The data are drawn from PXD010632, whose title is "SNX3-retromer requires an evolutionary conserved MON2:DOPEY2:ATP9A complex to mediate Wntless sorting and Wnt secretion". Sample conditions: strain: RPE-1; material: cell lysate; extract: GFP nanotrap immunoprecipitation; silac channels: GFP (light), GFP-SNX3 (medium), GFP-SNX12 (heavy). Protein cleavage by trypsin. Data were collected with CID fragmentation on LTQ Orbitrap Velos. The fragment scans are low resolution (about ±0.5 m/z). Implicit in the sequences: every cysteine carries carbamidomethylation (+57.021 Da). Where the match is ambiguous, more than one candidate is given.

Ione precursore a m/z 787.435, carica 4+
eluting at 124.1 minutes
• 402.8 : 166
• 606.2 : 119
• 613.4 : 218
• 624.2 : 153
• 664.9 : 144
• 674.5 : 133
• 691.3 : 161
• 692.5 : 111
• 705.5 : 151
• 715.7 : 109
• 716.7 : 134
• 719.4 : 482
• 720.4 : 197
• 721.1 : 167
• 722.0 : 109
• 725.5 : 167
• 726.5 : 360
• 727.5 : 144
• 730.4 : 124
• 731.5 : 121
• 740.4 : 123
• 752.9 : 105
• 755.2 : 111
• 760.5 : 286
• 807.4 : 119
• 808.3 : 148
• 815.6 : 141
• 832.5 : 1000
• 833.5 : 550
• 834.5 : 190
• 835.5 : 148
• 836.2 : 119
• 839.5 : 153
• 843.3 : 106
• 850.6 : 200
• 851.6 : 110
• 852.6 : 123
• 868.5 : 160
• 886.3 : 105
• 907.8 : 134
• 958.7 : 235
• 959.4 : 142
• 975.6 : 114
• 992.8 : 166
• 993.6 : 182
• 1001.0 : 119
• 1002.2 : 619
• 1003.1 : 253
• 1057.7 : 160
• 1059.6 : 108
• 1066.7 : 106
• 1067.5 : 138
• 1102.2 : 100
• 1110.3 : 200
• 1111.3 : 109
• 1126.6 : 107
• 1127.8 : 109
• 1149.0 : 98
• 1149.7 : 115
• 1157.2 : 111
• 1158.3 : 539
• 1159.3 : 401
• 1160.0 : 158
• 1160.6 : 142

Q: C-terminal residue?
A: Lysine, symbol K.

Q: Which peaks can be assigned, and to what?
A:
613.4 y5+
726.5 y6+
839.5 y7+
725.5 y13++
850.6 y15++
958.7 y17++
1002.2 y18++
1158.3 y21++
719.4 b7+
832.5 b8+
1126.6 y10+ or b11-H2O+
720.4 b7+ M+1
727.5 y6+ M+1
833.5 b8+ M+1

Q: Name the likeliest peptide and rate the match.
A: {"AGLLHNILPSQSTDLHHSVGTELLSLVYK[Label:2H(4)]": "99%"}

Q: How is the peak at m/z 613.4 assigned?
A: m/z 613.4 is identified as y5+, representing the last 5 residues (SLVYK), charge 1+.

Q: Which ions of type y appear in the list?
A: y5, y6, y7, y13, y15, y17, y18 and y21.

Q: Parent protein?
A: DNA-dependent protein kinase catalytic subunit (PRKDC, P78527), residues 1461 to 1489.